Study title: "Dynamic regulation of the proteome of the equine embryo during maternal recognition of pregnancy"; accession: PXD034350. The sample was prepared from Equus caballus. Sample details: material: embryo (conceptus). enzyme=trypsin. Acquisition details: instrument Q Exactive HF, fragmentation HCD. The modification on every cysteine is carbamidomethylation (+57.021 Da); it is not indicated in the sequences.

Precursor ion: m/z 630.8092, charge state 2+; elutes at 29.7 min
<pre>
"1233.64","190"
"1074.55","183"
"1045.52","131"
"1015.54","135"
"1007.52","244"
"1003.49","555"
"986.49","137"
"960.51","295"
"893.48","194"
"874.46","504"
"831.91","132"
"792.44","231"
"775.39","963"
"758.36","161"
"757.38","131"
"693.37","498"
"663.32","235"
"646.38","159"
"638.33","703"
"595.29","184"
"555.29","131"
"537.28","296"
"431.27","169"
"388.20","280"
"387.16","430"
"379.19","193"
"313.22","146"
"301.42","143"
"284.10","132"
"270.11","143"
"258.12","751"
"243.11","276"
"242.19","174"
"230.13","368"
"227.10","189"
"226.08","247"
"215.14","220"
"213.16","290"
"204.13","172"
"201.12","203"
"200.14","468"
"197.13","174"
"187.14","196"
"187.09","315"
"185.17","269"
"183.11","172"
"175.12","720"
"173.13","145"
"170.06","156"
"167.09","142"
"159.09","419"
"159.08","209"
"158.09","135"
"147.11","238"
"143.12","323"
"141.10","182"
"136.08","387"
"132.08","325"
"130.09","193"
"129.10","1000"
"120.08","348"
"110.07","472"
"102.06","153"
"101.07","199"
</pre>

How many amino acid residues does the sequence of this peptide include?
A total of 10 residues.

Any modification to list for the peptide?
No, none to report.

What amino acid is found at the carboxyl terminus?
Arginine (R)

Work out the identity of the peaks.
{"y1": 175.12, "y4": 537.28, "y5": 638.33, "y6": 775.39, "y6++": 388.20, "y7": 874.46, "y8": 1003.49, "y9++": 595.29, "b2": 258.12, "b3": 387.16, "y1-NH3": 158.09, "y6-H2O": 757.38, "y6-NH3": 758.36, "y6-H2O++": 379.19, "a2": 230.13, "Q immonium": 101.07, "E immonium": 102.06, "H immonium": 110.07, "F immonium": 120.08, "W immonium": 159.09}

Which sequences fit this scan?
AWEVHTSFQR
Match confidence: near certain
Other possibilities: none close

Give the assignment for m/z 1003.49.
m/z 1003.49 is due to y8, that is, the last 8 residues (EVHTSFQR), charge 1+.